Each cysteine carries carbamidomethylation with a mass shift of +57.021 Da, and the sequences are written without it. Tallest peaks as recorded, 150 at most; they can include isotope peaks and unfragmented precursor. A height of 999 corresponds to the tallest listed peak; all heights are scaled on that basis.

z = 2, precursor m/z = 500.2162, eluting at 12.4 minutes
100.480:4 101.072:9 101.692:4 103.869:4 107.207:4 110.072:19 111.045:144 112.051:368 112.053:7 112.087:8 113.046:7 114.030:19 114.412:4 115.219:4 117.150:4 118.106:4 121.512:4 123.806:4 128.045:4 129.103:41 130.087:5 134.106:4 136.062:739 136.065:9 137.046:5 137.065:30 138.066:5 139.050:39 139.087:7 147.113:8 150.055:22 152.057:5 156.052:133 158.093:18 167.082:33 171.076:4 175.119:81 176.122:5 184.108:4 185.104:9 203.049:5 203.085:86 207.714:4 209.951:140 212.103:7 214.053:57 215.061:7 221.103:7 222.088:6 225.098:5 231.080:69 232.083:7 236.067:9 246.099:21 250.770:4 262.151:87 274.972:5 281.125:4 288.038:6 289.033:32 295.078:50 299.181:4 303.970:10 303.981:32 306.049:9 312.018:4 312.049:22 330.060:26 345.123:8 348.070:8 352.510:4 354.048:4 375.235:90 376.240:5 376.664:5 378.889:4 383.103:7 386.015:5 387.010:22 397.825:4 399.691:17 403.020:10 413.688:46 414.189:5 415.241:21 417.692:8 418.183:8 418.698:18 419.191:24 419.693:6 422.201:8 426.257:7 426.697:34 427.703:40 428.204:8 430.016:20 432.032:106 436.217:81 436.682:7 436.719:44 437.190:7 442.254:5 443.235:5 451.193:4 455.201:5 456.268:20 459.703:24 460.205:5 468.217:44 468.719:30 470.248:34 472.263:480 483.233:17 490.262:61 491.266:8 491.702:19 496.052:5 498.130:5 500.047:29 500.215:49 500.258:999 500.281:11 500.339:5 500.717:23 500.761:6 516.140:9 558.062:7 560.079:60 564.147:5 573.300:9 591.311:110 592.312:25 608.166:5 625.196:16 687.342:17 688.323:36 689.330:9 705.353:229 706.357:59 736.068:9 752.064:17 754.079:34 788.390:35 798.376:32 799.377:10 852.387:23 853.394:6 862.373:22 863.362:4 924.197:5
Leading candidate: M[+15.9949]M[+15.9949]NTDLSR
P(correct): 0.99
Other candidates: n/a
Modified residues: oxidation on M1 and oxidation on M2; Chemical formula: C37H66N12O16S2; Precursor error: +1.7 ppm; Explained intensity: 21%; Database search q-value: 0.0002; Taxon: Mus musculus; Observed mass: 998.418 Da; Order taken from the database: none
Labelled peaks:
- y1, 175.12
- y2, 262.15
- y3, 375.24
- y4, 490.26
- y5, 591.31
- y6, 705.35
- y7, 852.39
- y7 2+, 426.70
- b2, 295.08
- b5, 625.20
- y1-NH3, 158.09
- y5-H2O, 573.30
- y6-H2O, 687.34
- y6-NH3, 688.32
- y7-CH4SO, 788.39
- y7-H2O 2+, 417.69
- y7-NH3 2+, 418.18
- b2-CH4SO, 231.08
- b3-CH4SO, 345.12
- b5-NH3, 608.17
- precursor-CH4SO 2+, 468.22
- precursor-NH3 2+, 491.70
- precursor 2+, 500.22
- imm R-NH3, 112.09
- y1 isotope, 176.12
- b2-CH4SO isotope, 232.08
- y3 isotope, 376.24
- precursor-CH4SO 2+ isotope, 468.72
- y4 isotope, 491.27
- y5 isotope, 592.31
- y6-NH3 isotope, 689.33
- y6 isotope, 706.36
- y7 isotope, 853.39

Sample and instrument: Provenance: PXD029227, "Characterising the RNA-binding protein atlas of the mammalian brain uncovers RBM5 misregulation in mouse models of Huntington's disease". The sample analysed here came from Mus musculus. The sample: material: brain hemisphere dissociated cells; genotype: wild type (R6/2 littermate); treatment: UV cross-linked (254 nm); extract: oligo(dT) pull-down of RNA-bound peptides; method: Q Exactive HF, C18 nanoLC, DDA. The sample was digested using trypsin. Fragmentation: HCD.